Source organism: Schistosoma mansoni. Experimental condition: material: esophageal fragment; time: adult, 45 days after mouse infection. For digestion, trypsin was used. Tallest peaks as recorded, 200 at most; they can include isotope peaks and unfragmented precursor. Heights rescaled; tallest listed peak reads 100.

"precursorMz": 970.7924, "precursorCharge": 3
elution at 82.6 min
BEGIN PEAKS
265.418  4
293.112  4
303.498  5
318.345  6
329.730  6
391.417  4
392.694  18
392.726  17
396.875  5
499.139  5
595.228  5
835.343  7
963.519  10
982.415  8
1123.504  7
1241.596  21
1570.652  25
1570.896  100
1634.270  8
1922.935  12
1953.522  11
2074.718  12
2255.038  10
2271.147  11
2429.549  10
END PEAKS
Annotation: {"963.519": "y8", "1241.596": "y10", "835.343": "b7", "982.415": "b8"}
ID: IANEDYEFGDTSTLLDYSC(cam)LETLIK
P(correct): 0.60
Precursor neutral mass: 2909.355 Da